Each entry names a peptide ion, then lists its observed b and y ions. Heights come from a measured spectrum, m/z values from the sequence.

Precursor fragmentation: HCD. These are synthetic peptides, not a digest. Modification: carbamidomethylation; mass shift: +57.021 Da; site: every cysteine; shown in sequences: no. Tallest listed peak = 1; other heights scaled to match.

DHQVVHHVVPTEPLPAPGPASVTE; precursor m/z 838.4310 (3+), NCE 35
148.060;0.35 [y1]
249.108;1.00 [y2]
253.093;0.38 [b2]
348.177;0.04 [y3]
381.152;0.19 [b3]
427.207;0.20 [b7 2+]
476.741;0.20 [b8 2+]
480.220;0.18 [b4]
526.275;0.28 [b9 2+]
574.802;0.03 [b10 2+]
579.289;0.16 [b5]
603.298;0.14 [y6]
625.325;0.05 [b11 2+]
689.847;0.47 [b12 2+]
716.347;0.19 [b6]
738.373;0.24 [b13 2+]
757.373;0.49 [y8]
794.915;0.42 [b14 2+]
843.442;0.13 [b15 2+]
853.406;0.19 [b7]
878.960;0.35 [b16 2+]
925.463;0.15 [y10]
927.487;0.03 [b17 2+]
952.475;0.38 [b8]
955.997;0.09 [b18 2+]
1051.543;0.90 [b9]
1378.686;0.12 [b12]
1588.823;0.03 [b14]

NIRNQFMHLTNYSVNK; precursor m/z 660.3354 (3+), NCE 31
147.113;0.25 [y1]
228.134;0.03 [b2]
261.156;0.48 [y2]
313.672;0.07 [b5 2+]
360.224;0.05 [y3]
384.235;0.03 [b3]
387.206;0.08 [b6 2+]
447.256;0.11 [y4]
452.727;0.03 [b7 2+]
521.256;0.80 [b8 2+]
538.280;0.18 [y9 2+]
577.798;0.34 [b9 2+]
603.800;0.03 [y10 2+]
610.320;0.07 [y5]
626.337;0.18 [b5]
628.322;0.26 [b10 2+]
677.335;0.08 [y11 2+]
685.343;0.47 [b11 2+]
724.362;0.13 [y6]
766.875;0.39 [b12 2+]
773.405;0.36 [b6]
810.391;0.38 [b13 2+]
825.410;0.53 [y7]
859.925;0.11 [b14 2+]
904.446;1.00 [b7]
916.947;0.10 [b15 2+]
938.494;0.36 [y8]
1041.505;0.19 [b8]
1075.553;0.19 [y9]
1154.589;0.10 [b9]

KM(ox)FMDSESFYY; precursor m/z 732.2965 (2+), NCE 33
182.081;0.95 [y1]
276.138;0.08 [b2]
345.145;1.00 [y2]
423.206;0.12 [b3]
443.178;0.03 [b7 2+]
486.694;0.08 [b8 2+]
554.247;0.12 [b4]
669.273;0.25 [b5]
756.305;0.17 [b6]
885.348;0.35 [b7]
972.380;0.64 [b8]
1119.448;0.65 [b9]
1282.512;0.07 [b10]

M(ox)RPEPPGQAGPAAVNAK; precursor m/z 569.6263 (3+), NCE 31
147.113;0.12 [y1]
218.150;0.04 [y2]
265.623;0.05 [b4 2+]
304.144;0.14 [b2]
314.150;0.28 [b5 2+]
332.193;0.19 [y3]
335.698;0.65 [y7 2+]
362.676;0.12 [b6 2+]
364.208;0.21 [y8 2+]
391.187;0.15 [b7 2+]
431.261;0.16 [y4]
455.216;0.48 [b8 2+]
490.735;0.32 [b9 2+]
502.298;0.23 [y5]
519.245;0.10 [b10 2+]
530.239;1.00 [b4]
540.793;0.05 [y12 2+]
573.336;0.21 [y6]
589.320;0.19 [y13 2+]
603.290;0.05 [b12 2+]
627.292;0.45 [b5]
670.388;0.74 [y7]
727.410;0.79 [y8]
781.366;0.33 [b7]
798.447;0.45 [y9]
909.425;0.22 [b8]
980.462;0.11 [b9]
983.527;0.09 [y11]
1037.483;0.11 [b10]
1080.580;0.05 [y12]

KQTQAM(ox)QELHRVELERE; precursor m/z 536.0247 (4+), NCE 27
148.060;0.41 [y1]
243.637;0.04 [b4 2+]
257.161;0.08 [b2]
279.156;0.10 [b5 2+]
304.162;0.03 [y2]
352.673;0.17 [b6 2+]
356.525;0.06 [y8 3+]
358.208;0.06 [b3]
394.219;0.07 [y9 3+]
416.703;0.08 [b7 2+]
433.204;0.03 [y3]
456.566;0.06 [b11 3+]
465.754;0.15 [y7 2+]
479.920;0.07 [y11 3+]
481.224;0.11 [b8 2+]
486.267;0.19 [b4]
528.931;0.25 [y12 3+]
532.603;0.07 [b13 3+]
534.283;0.73 [y8 2+]
546.288;0.07 [y4]
552.611;0.24 [y13 3+]
557.304;0.46 [b5]
590.825;1.00 [y9 2+]
595.297;0.06 [y14 3+]
606.296;0.04 [b10 2+]
628.979;0.61 [y15 3+]
655.347;0.70 [y10 2+]
665.346;0.03 [b16 3+]
671.665;0.37 [y16 3+]
675.331;0.06 [y5]
704.340;0.13 [b6]
719.376;0.85 [y11 2+]
792.894;0.18 [y12 2+]
828.412;0.11 [y13 2+]
832.398;0.05 [b7]
892.441;0.05 [y14 2+]
961.441;0.03 [b8]

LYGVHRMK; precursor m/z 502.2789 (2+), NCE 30
147.113;0.10 [y1]
277.155;0.19 [b2]
278.153;0.04 [y2]
286.160;0.08 [y4 2+]
334.176;0.20 [b3]
335.694;0.04 [y5 2+]
363.706;0.02 [b6 2+]
364.205;0.44 [y6 2+]
429.226;0.02 [b7 2+]
433.245;0.01 [b4]
434.254;0.09 [y3]
445.737;0.68 [y7 2+]
570.303;0.02 [b5]
571.313;0.41 [y4]
670.382;0.08 [y5]
726.405;0.03 [b6]
727.403;1.00 [y6]
890.466;0.20 [y7]

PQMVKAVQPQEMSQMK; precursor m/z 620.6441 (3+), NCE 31
147.113;0.09 [y1]
226.119;0.44 [b2]
278.153;0.09 [y2]
328.183;0.01 [b6 2+]
357.159;0.15 [b3]
377.718;0.06 [b7 2+]
406.212;0.03 [y3]
441.747;0.05 [b8 2+]
456.228;0.24 [b4]
489.723;0.41 [y8 2+]
493.244;0.14 [y4]
554.303;0.02 [b10 2+]
584.323;0.05 [b5]
618.824;0.05 [b11 2+]
624.284;0.16 [y5]
655.360;0.07 [b6]
702.852;0.09 [y12 2+]
727.860;0.01 [b13 2+]
752.387;0.05 [y13 2+]
753.327;0.28 [y6]
817.907;0.14 [y14 2+]
881.386;0.12 [y7]
881.936;0.07 [y15 2+]
882.487;0.15 [b8]
978.438;1.00 [y8]
1106.497;0.06 [y9]
1205.565;0.05 [y10]
1276.602;0.07 [y11]

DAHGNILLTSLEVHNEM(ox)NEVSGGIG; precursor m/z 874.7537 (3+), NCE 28
187.071;0.08 [b2]
189.123;0.25 [y2]
246.145;0.09 [y3]
324.130;0.13 [b3]
390.198;0.21 [y5]
468.251;0.14 [b9 2+]
495.195;0.13 [b5]
608.279;0.31 [b6]
632.830;0.09 [b12 2+]
721.363;0.26 [b7]
834.447;0.21 [b8]
872.437;0.13 [b16 2+]
945.954;0.30 [b17 2+]
1002.976;0.33 [b18 2+]
1067.497;1.00 [b19 2+]
1117.031;0.55 [b20 2+]
1160.547;0.15 [b21 2+]
1217.569;0.61 [b23 2+]
1218.595;0.18 [y23 2+]

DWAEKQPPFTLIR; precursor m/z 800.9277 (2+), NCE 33
175.119;0.04 [y1]
288.203;0.01 [y2]
302.114;0.23 [b2]
373.151;0.15 [b3]
373.732;0.01 [y6 2+]
401.287;0.01 [y3]
422.258;0.04 [y7 2+]
502.193;0.08 [b4]
550.335;0.02 [y9 2+]
614.856;0.01 [y10 2+]
630.288;0.02 [b5]
650.375;0.02 [y11 2+]
743.414;0.03 [y12 2+]
746.456;0.08 [y6]
758.347;0.17 [b6]
843.509;1.00 [y7]
855.400;0.01 [b7]
971.567;0.26 [y8]
1099.662;0.11 [y9]
1228.705;0.06 [y10]
1299.742;0.04 [y11]

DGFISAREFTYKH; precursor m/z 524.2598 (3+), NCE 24
156.077;0.20 [y1]
173.056;0.05 [b2]
274.645;0.01 [y4 2+]
320.124;0.30 [b3]
348.179;0.03 [y5 2+]
433.208;0.04 [b4]
438.714;0.01 [b8 2+]
447.235;0.02 [y3]
490.751;0.01 [y7 2+]
512.248;0.01 [b9 2+]
526.270;0.11 [y8 2+]
548.283;0.03 [y4]
569.786;0.85 [y9 2+]
591.277;0.01 [b6]
626.328;1.00 [y10 2+]
699.862;0.17 [y11 2+]
728.373;0.04 [y12 2+]
824.394;0.01 [y6]
876.421;0.01 [b8]